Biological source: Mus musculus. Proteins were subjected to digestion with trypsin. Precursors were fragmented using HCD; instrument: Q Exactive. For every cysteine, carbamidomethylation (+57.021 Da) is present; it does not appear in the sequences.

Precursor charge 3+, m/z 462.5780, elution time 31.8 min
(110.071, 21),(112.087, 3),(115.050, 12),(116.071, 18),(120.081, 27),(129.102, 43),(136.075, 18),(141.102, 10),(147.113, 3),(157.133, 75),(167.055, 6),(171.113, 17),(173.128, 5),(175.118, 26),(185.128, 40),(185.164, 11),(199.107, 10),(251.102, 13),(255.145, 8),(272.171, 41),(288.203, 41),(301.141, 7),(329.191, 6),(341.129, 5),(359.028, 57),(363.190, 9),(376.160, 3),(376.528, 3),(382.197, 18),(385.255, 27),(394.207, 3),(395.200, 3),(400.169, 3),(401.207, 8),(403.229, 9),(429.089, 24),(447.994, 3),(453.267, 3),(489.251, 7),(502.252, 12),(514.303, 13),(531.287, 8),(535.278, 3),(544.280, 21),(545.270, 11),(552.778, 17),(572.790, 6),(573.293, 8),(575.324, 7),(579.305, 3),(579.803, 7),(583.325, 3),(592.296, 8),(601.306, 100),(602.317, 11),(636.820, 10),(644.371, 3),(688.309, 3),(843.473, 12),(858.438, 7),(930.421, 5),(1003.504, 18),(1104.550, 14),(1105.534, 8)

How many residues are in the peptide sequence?
The peptide is 11 residues long.

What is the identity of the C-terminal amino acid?
The residue is arginine (R).

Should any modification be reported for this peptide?
The answer is yes: a diglycine remnant of ubiquitin on K6.

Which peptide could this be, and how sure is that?
1) LAPTCK[+114.0429]SELPR - secure, 99%

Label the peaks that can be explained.
  175.118 y1
  272.171 y2
  385.255 y3
  514.303 y4
  843.473 y6
  1003.504 y7
  502.252 y7++
  1104.550 y8
  552.778 y8++
  601.306 y9++
  401.207 y9+++
  636.820 y10++
  185.128 b2
  255.145 y2-NH3
  583.325 y5-H2O
  592.296 y9-H2O++
  157.133 a2
  171.113 internal PT-CO
  199.107 internal PT
  688.309 internal PTCK[+114.0429]S
  112.087 immonium R-NH3